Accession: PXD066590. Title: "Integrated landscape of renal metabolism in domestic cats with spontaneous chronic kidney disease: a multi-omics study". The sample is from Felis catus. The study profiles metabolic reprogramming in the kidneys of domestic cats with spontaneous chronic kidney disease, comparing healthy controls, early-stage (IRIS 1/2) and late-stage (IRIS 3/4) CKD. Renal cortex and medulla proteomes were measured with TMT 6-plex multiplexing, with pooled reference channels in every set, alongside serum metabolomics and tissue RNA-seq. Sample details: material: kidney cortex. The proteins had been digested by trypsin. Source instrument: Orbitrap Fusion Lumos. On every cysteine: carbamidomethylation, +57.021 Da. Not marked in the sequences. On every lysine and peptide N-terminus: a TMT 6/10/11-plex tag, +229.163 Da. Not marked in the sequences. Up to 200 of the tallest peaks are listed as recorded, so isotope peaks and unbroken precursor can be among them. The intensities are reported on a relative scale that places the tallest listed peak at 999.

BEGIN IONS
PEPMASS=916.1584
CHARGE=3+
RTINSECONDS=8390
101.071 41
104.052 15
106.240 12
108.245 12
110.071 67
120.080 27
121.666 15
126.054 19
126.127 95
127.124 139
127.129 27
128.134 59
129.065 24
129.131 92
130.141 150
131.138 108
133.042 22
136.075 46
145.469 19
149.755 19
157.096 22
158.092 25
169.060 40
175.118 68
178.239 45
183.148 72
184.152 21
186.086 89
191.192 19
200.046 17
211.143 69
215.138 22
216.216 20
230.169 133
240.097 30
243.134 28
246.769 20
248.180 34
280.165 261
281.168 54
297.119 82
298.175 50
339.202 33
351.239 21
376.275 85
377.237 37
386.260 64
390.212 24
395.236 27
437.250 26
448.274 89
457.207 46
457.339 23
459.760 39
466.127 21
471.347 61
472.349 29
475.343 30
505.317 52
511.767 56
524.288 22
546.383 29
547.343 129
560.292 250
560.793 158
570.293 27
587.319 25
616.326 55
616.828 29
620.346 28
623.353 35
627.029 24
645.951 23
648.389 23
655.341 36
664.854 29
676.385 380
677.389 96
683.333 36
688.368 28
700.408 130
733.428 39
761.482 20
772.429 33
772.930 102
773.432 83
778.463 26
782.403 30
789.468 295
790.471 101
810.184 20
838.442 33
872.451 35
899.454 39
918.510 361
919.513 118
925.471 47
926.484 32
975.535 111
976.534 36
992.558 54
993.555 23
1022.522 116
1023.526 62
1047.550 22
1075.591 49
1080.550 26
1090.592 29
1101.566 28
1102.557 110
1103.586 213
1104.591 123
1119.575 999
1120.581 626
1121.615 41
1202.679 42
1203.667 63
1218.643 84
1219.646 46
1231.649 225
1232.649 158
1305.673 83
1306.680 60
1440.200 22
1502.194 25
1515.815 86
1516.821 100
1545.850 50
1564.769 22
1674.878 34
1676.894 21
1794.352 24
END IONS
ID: FAVELEGQQPLSVPPSTNSVVYR
Match confidence: 99%
Formula: C121[13C]4H197N30[15N]O38
Share of listed intensity explained: 74%
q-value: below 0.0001
Source protein: Multifunctional fusion protein (ALDH4A1, A0ABI7YPM2)
Location: 176-198
Taxon: Felis catus
Measured neutral mass: 2745.453 Da
Order taken from the database: P10-L11, T17-N18, S19-V20, V21-Y22
Ions assigned: 1119.575 -> y10; 1120.581 -> y10+i; 676.385 -> b4; 918.510 -> b6; 789.468 -> b5; 280.165 -> int(PLS-H2O); 560.292 -> y10^2; 1231.649 -> b9; 1103.586 -> b8; 560.793 -> y10^2+i; 1232.649 -> b9+i; 130.141 -> tag reporter; 127.124 -> tag reporter; 230.169 -> intact tag; 547.343 -> b3; 1104.591 -> b8+i; 919.513 -> b6+i; 1022.522 -> y9; 975.535 -> b7; 1102.557 -> y10-NH3; 131.138 -> tag reporter; 790.471 -> b5+i; 1516.821 -> y14+i; 677.389 -> b4+i; 126.127 -> tag reporter; 129.131 -> tag reporter; 186.086 -> int(GQ); 448.274 -> b2; 1515.815 -> y14; 1218.643 -> y11; 1305.673 -> y12; 183.148 -> int(PL-CO); 211.143 -> int(PL); 175.118 -> y1; 1023.526 -> y9+i; 1306.680 -> y12+i; 128.134 -> tag reporter; 511.767 -> y9^2; 281.168 -> int(PLS-H2O)+i; 298.175 -> int(PLS); 1075.591 -> a8; 925.471 -> y8; 136.075 -> Imm-Y; 1219.646 -> y11+i; 101.071 -> Imm-Q; 377.237 -> b1; 976.534 -> b7+i; 623.353 -> y5; 838.442 -> y7; 339.202 -> int(QPL); 1101.566 -> y10-H2O; 243.134 -> int(EL); 127.129 -> tag reporter; 120.080 -> Imm-F; 437.250 -> y3; 158.092 -> y1-NH3; 648.389 -> a4; 215.138 -> int(EL-CO); 184.152 -> int(PL-CO)+i